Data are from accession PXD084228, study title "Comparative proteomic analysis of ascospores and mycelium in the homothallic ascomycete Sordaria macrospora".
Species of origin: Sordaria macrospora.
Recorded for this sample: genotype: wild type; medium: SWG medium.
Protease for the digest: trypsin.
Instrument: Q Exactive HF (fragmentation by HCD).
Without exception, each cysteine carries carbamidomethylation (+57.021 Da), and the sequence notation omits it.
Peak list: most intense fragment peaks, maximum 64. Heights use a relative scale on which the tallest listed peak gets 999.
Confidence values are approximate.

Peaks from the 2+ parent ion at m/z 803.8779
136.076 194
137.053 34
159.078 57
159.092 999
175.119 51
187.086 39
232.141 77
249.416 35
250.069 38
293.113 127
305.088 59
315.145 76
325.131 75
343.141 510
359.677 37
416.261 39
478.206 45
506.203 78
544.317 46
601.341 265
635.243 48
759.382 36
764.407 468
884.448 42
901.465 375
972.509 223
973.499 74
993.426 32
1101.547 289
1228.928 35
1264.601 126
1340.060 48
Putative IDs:
- [Formyl]-QWYEAHYGQALGR - 90%
Modifications: formylation on the N-terminus | Calculated monoisotopic mass: 1605.7324 Da | Cleavages seen: 10 of 12 | Protein: 40S ribosomal protein S8 (SMACR_06264, A0A8S8ZEW7) | Observed mass: 1605.741 Da | Order taken from the database: Q1-W2, A10-L11
Assigned peaks: Imm-Y = 136.076, Imm-W = 159.092, y(1) = 175.119, y(2) = 232.141, int YE = 293.113, a(2) = 315.145, b(2)-H2O = 325.131, b(2) = 343.141, y(4) = 416.261, a(3) = 478.206, b(3) = 506.203, y(5) = 544.317, y(6) = 601.341, b(4) = 635.243, y(7) = 764.407, y(8)-NH3 = 884.448, y(8) = 901.465, y(9) = 972.509, y(10) = 1101.547, y(11) = 1264.601